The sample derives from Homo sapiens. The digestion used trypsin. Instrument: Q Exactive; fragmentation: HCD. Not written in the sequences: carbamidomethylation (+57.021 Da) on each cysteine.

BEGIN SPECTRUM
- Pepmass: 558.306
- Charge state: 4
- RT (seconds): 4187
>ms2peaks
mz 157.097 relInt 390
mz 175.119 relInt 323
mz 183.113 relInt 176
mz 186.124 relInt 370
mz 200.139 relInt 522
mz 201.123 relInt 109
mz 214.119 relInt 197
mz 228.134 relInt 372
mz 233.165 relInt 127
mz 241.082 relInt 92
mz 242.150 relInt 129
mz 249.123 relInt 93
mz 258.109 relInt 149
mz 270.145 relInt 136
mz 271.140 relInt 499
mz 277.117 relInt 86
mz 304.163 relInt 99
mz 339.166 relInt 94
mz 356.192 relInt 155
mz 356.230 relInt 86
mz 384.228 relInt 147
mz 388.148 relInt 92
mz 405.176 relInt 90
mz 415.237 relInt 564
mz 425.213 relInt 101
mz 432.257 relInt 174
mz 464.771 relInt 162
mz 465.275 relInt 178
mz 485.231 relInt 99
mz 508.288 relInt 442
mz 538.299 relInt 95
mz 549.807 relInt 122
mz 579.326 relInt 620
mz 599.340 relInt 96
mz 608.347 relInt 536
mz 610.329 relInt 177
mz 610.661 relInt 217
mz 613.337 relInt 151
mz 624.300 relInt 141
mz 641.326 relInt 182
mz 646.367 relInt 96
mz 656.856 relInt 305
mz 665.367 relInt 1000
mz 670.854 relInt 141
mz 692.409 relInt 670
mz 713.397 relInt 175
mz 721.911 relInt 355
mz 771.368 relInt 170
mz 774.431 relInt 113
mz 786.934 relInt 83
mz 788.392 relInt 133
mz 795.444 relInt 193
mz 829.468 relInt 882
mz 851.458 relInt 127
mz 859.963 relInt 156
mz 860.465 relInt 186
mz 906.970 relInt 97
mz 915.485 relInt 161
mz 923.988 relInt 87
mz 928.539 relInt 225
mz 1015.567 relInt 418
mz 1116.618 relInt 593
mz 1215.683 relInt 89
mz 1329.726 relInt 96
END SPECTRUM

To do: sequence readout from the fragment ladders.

The neutral mass of the precursor (m/z 558.306, 4+) is 2229.195 Da.

Take water plus a proton (19.018) as the start and read the y series from the C-terminus:
y1 175.119: +156.101 = R
y2 304.163: +129.044 = E
y3 432.257: +128.094 = K
y4 579.326: +147.069 = F
y5 692.409: +113.083 = L/I
y6 829.468: +137.059 = H
y7 928.539: +99.071 = V
y8 1015.567: +87.028 = S
y9 1116.618: +101.051 = T
y10 1215.683: +99.065 = V
y11 1329.726: +114.043 = N
From the last y ion to the whole peptide (MH+): 900.48 = a stretch of undetermined residues

The b ladder begins at 1.007 (a proton) and is read from the N-terminus:
b(n) 157.097: +156.090 = a gap (could be R, or G + V, in either order)
b(n) 271.140: +114.043 = N
b(n) 384.228: +113.088 = L/I
b(n) 641.326: +257.098 = a gap (could be A + W, or C(+57.02) + P, or E + Q, in either order)
b(n) 788.392: +147.066 = F

From b 788.392, y 1329.726 and the neutral mass: 113.09 = L/I

Sequence with mass gaps: {156.090}NL{257.098}FLNVTSVHLFKER. L is written for L/I.

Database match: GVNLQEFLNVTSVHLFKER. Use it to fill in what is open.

156.090: GV, 156.090 by calculation
257.098: QE, 257.101 by calculation
Its calculated mass is 2229.191 Da, and the precursor gives 2229.195.

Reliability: secure, 99%
Peak assignments: b2 (157.10) | y1 (175.12) | int(VT-H2O) (183.11) | int(VN-CO) (186.12) | int(NL-CO) (200.14) | int(VT) (201.12) | int(VN) (214.12) | int(NL) (228.13) | int(LQ) (242.15) | int(EF-CO) (249.12) | int(QE) (258.11) | b3 (271.14) | int(EF) (277.12) | y2 (304.16) | int(NLQ) (356.19) | a4 (356.23) | b4 (384.23) | int(QEF) (405.18) | y6++ (415.24) | int(TSVH) (425.21) | y3 (432.26) | y7++ (464.77) | y7++ isotope (465.28) | y8++ (508.29) | y9-H2O++ (549.81) | y4 (579.33) | y10-H2O++ (599.34) | y10++ (608.35) | b6-NH3 (624.30) | b6 (641.33) | y11-NH3++ (656.86) | y11++ (665.37) | y5 (692.41) | y12-NH3++ (713.40) | y12++ (721.91) | b7-NH3 (771.37) | y13-NH3++ (786.93) | b7 (788.39) | y13++ (795.44) | y6 (829.47) | y14-NH3++ (851.46) | y14++ (859.96) | y14++ isotope (860.47) | y15-NH3++ (915.49) | y15++ (923.99) | y7 (928.54) | y8 (1015.57) | y9 (1116.62) | y10 (1215.68) | y11 (1329.73)